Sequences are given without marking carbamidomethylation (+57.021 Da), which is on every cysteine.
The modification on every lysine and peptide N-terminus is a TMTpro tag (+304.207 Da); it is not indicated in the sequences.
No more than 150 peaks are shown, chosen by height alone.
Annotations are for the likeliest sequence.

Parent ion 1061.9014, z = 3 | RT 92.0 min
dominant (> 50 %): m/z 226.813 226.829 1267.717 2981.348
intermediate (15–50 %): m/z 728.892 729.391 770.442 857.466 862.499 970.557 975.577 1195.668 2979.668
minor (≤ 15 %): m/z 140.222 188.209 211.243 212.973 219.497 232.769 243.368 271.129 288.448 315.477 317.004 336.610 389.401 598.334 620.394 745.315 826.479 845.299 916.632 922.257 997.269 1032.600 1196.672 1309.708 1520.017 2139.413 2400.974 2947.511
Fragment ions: 770.442 y4, 857.466 y5, 970.557 y6, 1267.717 y9, 620.394 b3, 862.499 b5, 975.577 b6, 1032.600 b7, 1195.668 b8, 1309.708 b9, 1196.672 b8 iso1
Possible identities: {"TTLNQLGYNFEM(+15.99)AIPTVISGDFK": "90%"}
Calculated mass: 3182.6819 Da; Share of listed intensity explained: 32%; Bond coverage: 10 of 22; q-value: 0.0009; Protein match: Putative chemotaxis protein CheX (cheX, Q6MM24); Position in protein: 114-136; Measured neutral mass: 3182.682 Da

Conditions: Material from Bdellovibrio bacteriovorus HD100 was analysed. Sample details: strain: HD100 and K-12 MG1655; material: cell pellet; genotype: wild type; medium: Ca/HEPES buffer. Proteins were subjected to digestion with trypsin. Run on Orbitrap Fusion Lumos.